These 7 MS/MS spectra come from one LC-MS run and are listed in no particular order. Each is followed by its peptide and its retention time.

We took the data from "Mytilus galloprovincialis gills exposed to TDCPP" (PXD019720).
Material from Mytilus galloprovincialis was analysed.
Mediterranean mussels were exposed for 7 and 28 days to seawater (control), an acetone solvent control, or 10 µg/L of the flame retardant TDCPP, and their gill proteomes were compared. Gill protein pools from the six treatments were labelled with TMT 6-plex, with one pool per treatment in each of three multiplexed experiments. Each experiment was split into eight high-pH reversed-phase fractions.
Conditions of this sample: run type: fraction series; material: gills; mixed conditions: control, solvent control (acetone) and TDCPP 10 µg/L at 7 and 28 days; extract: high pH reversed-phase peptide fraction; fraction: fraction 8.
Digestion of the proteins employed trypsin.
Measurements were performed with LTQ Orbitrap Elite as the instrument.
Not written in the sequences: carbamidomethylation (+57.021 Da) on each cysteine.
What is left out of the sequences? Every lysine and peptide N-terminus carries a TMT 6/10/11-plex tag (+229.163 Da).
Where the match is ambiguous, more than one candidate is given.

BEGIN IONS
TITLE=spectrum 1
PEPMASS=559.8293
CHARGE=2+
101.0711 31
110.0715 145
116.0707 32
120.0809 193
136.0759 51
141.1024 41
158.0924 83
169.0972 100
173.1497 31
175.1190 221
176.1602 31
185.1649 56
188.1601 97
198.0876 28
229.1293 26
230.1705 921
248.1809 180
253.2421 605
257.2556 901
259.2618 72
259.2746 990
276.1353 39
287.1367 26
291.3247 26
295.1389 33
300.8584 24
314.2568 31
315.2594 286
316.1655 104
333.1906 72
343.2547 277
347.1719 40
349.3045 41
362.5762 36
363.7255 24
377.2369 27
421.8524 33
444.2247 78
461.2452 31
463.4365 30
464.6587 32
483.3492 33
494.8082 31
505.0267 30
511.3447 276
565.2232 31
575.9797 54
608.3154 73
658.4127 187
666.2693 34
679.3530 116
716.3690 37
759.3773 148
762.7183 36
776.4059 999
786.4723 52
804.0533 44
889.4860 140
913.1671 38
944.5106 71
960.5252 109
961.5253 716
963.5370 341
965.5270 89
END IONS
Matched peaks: 175.12: y1 +R; 333.19: y3 +SA; 461.25: y4 +Q; 608.32: y5 +F; 679.35: y6 +A; 776.41: y7 +P; 343.25: b1 +L; 511.34: b3 +PA; 658.41: b4 +F; 786.47: b5 +Q; 158.09: y1-NH3; 229.13: y2-NH3; 316.17: y3-NH3; 444.22: y4-NH3; 759.38: y7-NH3; 315.26: a1; 483.35: a3; 287.14: int QSA; 347.17: int AFQ; 101.07: Q immonium; 120.08: F immonium; 230.17: whole tag
Peptide call: LPAFQSAR
Conf.: 0.99
RT: 99.2 min

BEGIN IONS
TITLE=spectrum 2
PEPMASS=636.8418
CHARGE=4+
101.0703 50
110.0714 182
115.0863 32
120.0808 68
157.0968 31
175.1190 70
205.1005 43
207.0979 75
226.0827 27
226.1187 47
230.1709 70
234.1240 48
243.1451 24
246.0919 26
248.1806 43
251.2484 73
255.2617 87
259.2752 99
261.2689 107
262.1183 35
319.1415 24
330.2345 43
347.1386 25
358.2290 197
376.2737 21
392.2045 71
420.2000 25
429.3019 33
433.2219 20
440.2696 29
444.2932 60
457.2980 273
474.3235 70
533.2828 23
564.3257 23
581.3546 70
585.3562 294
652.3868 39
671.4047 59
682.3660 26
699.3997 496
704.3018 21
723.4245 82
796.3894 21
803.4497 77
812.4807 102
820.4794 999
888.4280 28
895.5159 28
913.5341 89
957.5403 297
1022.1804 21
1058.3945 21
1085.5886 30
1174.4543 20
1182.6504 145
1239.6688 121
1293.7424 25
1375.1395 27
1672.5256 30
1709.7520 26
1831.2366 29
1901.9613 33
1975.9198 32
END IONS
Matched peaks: 175.12: y1 +R; 444.29: y4 +GVL; 581.35: y5 +H; 652.39: y6 +A; 723.42: y7 +A; 820.48: y8 +P; 957.54: y9 +H; 1085.59: y10 +Q; 1182.65: y11 +P; 1239.67: y12 +G; 358.23: b1 +Q; 457.30: b2 +V; 585.36: b3 +Q; 699.40: b4 +N; 812.48: b5 +I; 913.53: b6 +T; 564.33: y5-NH3; 803.45: y8-NH3; 440.27: b2-NH3; 682.37: b4-NH3; 895.52: b6-H2O; 330.23: a1; 429.30: a2; 671.40: a4; 157.10: int GV; 226.12: int PQ; 234.12: int NF-CO; 246.09: int MN; 262.12: int NF; 319.14: int NFG; 347.14: int TMN; 420.20: int GPQH; 533.28: int PAAHGV; 101.07: Q immonium; 110.07: H immonium; 120.08: F immonium; 230.17: whole tag
Peptide call: QVQNITMNFGPQHPAAHGVLR
Conf.: 0.99
RT: 102.2 min

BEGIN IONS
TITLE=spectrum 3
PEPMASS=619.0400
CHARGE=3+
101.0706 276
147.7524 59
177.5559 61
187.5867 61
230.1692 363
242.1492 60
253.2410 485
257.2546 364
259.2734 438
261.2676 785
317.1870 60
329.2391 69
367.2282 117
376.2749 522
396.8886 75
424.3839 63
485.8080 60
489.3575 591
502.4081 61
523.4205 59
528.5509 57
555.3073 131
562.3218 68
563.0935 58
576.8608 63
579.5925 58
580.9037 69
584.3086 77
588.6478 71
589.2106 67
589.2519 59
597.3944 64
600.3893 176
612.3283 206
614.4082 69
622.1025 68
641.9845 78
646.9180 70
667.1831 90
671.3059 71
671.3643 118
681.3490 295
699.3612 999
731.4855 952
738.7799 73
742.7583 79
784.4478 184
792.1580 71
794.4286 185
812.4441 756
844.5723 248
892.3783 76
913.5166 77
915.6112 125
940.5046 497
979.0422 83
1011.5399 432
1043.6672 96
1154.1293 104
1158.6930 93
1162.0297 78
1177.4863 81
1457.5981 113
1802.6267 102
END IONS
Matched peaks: 376.27: y1 +K; 489.36: y2 +L; 731.49: y4 +LE; 844.57: y5 +I; 915.61: y6 +A; 1043.67: y7 +Q; 367.23: b1 +H; 555.31: b3 +TS; 612.33: b4 +G; 699.36: b5 +S; 812.44: b6 +L; 940.50: b7 +Q; 1011.54: b8 +A; 600.39: y3-H2O; 681.35: b5-H2O; 794.43: b6-H2O; 671.36: a5; 784.45: a6; 242.15: int LQ; 101.07: Q immonium; 230.17: whole tag
Peptide call: HTSGSLQAILELK
Conf.: 0.99
RT: 136.5 min

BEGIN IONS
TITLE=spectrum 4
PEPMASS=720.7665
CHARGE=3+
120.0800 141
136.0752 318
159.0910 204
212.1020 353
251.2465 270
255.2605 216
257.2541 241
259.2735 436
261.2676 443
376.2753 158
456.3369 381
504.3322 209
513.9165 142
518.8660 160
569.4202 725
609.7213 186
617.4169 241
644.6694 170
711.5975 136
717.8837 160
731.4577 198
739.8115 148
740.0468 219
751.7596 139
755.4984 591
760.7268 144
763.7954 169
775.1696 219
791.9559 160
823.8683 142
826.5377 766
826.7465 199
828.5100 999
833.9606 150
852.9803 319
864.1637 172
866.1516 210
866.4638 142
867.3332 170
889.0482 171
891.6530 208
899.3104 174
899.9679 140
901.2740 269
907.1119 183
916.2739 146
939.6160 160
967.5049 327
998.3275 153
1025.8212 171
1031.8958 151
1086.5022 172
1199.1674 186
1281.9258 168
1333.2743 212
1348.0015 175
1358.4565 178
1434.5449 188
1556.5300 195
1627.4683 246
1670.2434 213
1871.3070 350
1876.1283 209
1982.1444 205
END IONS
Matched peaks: 376.28: y1 +K; 504.33: y2 +Q; 617.42: y3 +L; 731.46: y4 +N; 828.51: y5 +P; 852.98: y12^2; 456.34: b2 +LL; 569.42: b3 +L; 755.50: b4 +W; 826.54: b5 +A; 939.62: b6 +L; 136.08: Y immonium; 159.09: W immonium
Peptide call: LLLWALETYPNLQK
Conf.: 0.99
RT: 232.4 min

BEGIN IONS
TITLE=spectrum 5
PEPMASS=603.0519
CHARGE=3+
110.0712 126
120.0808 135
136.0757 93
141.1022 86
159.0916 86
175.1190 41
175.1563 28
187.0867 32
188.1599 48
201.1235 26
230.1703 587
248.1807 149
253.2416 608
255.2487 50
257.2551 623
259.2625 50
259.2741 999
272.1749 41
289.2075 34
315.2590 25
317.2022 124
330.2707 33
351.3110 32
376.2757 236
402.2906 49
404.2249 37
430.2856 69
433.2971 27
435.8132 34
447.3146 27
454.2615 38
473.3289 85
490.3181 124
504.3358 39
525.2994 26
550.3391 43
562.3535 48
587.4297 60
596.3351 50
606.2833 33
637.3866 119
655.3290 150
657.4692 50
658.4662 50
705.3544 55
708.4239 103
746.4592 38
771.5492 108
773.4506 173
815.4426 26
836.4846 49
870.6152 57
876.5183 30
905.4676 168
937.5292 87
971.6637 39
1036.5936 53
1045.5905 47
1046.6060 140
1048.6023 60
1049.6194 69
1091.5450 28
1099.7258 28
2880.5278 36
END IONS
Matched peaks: 376.28: y1 +K; 490.32: y2 +N; 637.39: y3 +F; 708.42: y4 +A; 836.48: y5 +Q; 937.53: y6 +T; 1036.59: y7 +V; 587.43: b1 +K; 658.47: b2 +A; 771.55: b3 +L; 870.62: b4 +V; 435.81: b4^2; 971.66: b5 +T; 1099.73: b6 +Q; 120.08: F immonium; 230.17: whole tag
Peptide call: KALVTQAFNK
Conf.: 0.99
RT: 109.5 min

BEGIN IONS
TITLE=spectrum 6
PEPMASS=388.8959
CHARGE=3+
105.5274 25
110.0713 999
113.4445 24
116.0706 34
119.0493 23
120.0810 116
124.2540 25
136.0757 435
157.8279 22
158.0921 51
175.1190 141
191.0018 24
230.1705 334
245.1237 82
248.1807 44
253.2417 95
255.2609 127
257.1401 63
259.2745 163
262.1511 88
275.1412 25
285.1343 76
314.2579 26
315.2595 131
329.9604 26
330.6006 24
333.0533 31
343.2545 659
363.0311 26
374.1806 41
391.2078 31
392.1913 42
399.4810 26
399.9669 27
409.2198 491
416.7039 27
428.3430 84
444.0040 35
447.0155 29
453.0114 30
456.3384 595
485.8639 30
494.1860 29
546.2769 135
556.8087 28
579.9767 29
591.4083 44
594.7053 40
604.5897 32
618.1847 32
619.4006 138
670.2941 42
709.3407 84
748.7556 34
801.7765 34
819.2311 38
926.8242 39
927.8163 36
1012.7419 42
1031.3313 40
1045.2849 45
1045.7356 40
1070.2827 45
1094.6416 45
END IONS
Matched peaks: 175.12: y1 +R; 262.15: y2 +S; 409.22: y3 +F; 546.28: y4 +H; 709.34: y5 +Y; 343.25: b1 +L; 456.34: b2 +L; 619.40: b3 +Y; 158.09: y1-NH3; 245.12: y2-NH3; 391.21: y3-H2O; 392.19: y3-NH3; 315.26: a1; 428.34: a2; 591.41: a3; 257.14: int HF-CO; 285.13: int HF; 110.07: H immonium; 120.08: F immonium; 136.08: Y immonium; 230.17: whole tag
Peptide call: LLYHFSR
Conf.: 0.98
RT: 92.4 min

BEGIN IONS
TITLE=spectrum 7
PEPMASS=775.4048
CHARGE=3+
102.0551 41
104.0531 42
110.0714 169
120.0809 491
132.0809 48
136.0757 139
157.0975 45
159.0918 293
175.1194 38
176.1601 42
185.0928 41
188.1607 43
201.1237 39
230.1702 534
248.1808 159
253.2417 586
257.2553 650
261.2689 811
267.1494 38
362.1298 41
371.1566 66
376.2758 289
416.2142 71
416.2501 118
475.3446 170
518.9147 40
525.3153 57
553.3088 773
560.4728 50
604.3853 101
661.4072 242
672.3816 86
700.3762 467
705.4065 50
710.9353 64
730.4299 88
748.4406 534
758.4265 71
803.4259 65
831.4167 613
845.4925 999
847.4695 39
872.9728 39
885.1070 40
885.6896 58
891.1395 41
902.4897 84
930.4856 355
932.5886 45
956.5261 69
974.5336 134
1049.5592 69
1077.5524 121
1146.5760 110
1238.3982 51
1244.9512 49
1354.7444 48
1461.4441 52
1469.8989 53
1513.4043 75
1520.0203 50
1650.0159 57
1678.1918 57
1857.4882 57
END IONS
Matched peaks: 376.28: y1 +K; 475.34: y2 +V; 604.39: y3 +E; 661.41: y4 +G; 748.44: y5 +S; 845.49: y6 +P; 974.53: y7 +E; 416.25: b1 +W; 553.31: b2 +H; 700.38: b3 +F; 831.42: b4 +M; 416.21: b4^2; 930.49: b5 +V; 1077.55: b6 +F; 730.43: y5-H2O; 956.53: y7-H2O; 1146.58: b7-H2O; 525.32: a2; 672.38: a3; 803.43: a4; 902.49: a5; 1049.56: a6; 157.10: int PS-CO; 185.09: int PS; 371.16: int EPSG; 102.06: E immonium; 104.05: M immonium; 110.07: H immonium; 120.08: F immonium; 159.09: W immonium; 230.17: whole tag
Peptide call: WHFMVFSWEPSGEVK
Conf.: 0.99
RT: 186.3 min